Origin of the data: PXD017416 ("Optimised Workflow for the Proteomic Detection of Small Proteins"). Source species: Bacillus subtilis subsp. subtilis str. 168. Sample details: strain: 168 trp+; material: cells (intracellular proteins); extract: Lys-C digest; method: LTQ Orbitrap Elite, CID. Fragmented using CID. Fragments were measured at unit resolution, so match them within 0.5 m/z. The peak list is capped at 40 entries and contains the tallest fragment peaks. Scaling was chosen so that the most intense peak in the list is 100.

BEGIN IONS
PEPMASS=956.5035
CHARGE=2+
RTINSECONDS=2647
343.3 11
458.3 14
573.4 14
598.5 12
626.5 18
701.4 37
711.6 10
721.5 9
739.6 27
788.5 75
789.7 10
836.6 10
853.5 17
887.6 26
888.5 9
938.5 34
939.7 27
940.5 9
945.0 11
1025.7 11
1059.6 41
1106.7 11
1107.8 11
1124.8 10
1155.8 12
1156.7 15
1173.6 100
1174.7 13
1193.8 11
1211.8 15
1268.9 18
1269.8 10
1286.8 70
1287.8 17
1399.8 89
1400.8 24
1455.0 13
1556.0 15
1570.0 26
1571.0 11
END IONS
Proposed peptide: LGADGVLLNTAVSGADDPVK
P(correct): 99%
Alternative assignments: none in contention
PTMs: none
Cleavages seen: 12 of 19
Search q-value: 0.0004
From protein: Thiazole synthase (thiG, O31618)
Location: 199-218
Protein's organism: Bacillus subtilis
Precursor neutral mass: 1910.992 Da
Specificity: one end was not made by the enzyme
Order taken from the database: L1-D4, G5-V6, T10-A11, P18-K20
Fragment ions: 343.3: y3; 458.3: y4; 573.4: y5; 598.5: a7; 626.5: b7; 701.4: y7; 711.6: a8; 721.5: b8-H2O; 739.6: b8; 788.5: y8; 836.6: b9-NH3; 853.5: b9; 887.6: y9; 888.5: y9 M+1; 1025.7: b11; 1059.6: y11; 1106.7: b12-H2O; 1107.8: b12-NH3; 1124.8: b12; 1156.7: y12-NH3; 1173.6: y12; 1174.7: y12 M+1; 1193.8: b13-H2O; 1211.8: b13; 1268.9: b14; 1269.8: b14 M+1; 1286.8: y13; 1287.8: y13 M+1; 1399.8: y14; 1400.8: y14 M+1; 1455.0: b16; 1556.0: y16; 1570.0: b17; 1571.0: b17 M+1